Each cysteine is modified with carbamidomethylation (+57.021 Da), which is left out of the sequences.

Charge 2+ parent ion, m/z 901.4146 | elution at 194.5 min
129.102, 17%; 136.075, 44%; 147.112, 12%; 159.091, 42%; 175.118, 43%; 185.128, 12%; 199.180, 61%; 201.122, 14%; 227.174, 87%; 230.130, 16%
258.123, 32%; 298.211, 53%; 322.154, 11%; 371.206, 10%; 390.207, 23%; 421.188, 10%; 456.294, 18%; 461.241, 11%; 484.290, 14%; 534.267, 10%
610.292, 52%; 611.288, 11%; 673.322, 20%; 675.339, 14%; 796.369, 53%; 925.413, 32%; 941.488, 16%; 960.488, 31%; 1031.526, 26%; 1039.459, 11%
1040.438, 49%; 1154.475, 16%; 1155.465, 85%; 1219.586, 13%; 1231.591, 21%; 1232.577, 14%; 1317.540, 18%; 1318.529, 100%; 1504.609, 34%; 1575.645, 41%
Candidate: ILAWYDN(deam)EWGYSQR
Chance of being right: 0.99
Modifications: deamidation on N7; Calculated mass: 1800.8107 Da; Error: +2.2 ppm; Intensity explained: 77%; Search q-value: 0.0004; Residues the ladder does not order: G10-Y11, S12-Q13
Fragment assignments:
Y immonium 136.075
W immonium 159.091
y1 175.118
internal LA 185.128
a2 199.180
b2 227.174
internal AW-CO 230.130
internal AW 258.123
b3 298.211
internal LAW 371.206
y3 390.207
internal AWY 421.188
a4 456.294
b4 484.290
internal LAWY 534.267
y5 610.292
y6 796.369
y7 925.413
y8 1040.438
y9 1155.465
y10 1318.529
y11 1504.609
y12 1575.645

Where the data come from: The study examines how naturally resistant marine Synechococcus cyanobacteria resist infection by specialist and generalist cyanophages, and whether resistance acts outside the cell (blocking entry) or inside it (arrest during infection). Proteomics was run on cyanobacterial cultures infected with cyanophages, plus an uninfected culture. Conditions of this sample: organism: Synechococcus; treatment: cyanophage infection. Proteins were proteolysed with trypsin. Fragmentation: HCD; instrument: Q Exactive.